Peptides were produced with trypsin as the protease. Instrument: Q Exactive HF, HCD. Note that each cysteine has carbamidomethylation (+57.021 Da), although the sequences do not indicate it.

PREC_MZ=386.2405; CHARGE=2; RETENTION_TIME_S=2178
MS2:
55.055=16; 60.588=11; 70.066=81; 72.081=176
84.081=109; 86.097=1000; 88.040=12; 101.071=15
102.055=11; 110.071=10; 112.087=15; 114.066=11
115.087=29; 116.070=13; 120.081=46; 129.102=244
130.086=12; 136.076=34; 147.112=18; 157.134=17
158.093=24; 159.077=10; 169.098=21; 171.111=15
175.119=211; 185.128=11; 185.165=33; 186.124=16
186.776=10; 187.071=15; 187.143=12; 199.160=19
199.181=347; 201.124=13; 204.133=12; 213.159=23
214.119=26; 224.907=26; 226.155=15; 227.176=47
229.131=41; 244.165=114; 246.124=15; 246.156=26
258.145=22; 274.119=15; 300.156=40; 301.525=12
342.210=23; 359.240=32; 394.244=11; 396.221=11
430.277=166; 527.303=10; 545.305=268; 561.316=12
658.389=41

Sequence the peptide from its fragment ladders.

With m/z 386.2405 and charge 2+, the precursor has a neutral mass of 770.466 Da.

y series read C-terminus first; origin at water plus a proton (19.018):
y1 175.119: +156.101 = R
y2 246.156: +71.037 = A
y3 359.240: +113.084 = L/I
y4 430.277: +71.037 = A
y5 545.305: +115.028 = D
y6 658.389: +113.084 = L/I
MH+ exceeds the last y ion by 113.08, corresponding to L/I

The match is LLDALAR (calculated mass 770.465 Da). Telling L from I takes more than these masses.

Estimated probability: 99%
Peak assignments: 175.119: y1 | 246.156: y2 | 359.240: y3 | 430.277: y4 | 545.305: y5 | 658.389: y6 | 227.176: b2 | 158.093: y1-NH3 | 229.131: y2-NH3 | 342.210: y3-NH3 | 199.181: a2 | 157.134: AL-CO internal | 159.077: DA-CO internal | 185.128: AL internal | 187.071: DA internal | 300.156: LDA internal | 86.097: Imm-L/I | 88.040: Imm-D | 112.087: Imm-R-NH3